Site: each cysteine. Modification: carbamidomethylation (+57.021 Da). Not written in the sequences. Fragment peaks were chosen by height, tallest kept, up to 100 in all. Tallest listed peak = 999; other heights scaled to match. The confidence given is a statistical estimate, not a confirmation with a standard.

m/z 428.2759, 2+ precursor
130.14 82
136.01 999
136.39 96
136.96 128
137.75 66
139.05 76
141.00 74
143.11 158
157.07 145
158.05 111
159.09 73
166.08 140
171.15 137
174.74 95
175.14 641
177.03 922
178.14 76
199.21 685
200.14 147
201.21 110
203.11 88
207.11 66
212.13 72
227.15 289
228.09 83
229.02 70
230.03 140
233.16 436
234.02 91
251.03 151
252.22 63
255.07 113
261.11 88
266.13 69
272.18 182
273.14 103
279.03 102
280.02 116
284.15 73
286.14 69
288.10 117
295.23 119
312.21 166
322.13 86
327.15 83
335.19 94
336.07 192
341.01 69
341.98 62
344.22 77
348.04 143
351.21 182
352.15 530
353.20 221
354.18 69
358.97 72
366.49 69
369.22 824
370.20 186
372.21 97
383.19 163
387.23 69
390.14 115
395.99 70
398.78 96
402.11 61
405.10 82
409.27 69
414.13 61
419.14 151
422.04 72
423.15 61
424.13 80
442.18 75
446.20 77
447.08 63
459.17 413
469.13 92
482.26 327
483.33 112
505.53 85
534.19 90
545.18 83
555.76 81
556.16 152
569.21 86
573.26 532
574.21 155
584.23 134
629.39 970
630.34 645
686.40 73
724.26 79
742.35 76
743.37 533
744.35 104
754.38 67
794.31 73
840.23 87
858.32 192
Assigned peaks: y1 (175.14), y2 (272.18), y3 (369.22), y4 (482.26), y5 (629.39), b2 (227.15), y1-H2O (157.07), y3-H2O (351.21), a2 (199.21), y3 M+1 (370.20), y4 M+1 (483.33)
Assignment: IIFIPPR
Certainty: 0.99
Other contenders: none
Modified residues: none | Theoretical neutral mass: 854.5378 Da | Precursor error: -0.7 ppm | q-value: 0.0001 | Protein match: Tic22-like (Tery_1641, Q115A9) | Taxon: Trichodesmium erythraeum | Order not shown by the fragments: none

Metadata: Taxon: Trichodesmium erythraeum IMS101. Experimental condition: strain: IMS101. Protease used: trypsin. Mass spectrometer used: Orbitrap Fusion. The fragment scans are low resolution (about ±0.5 m/z).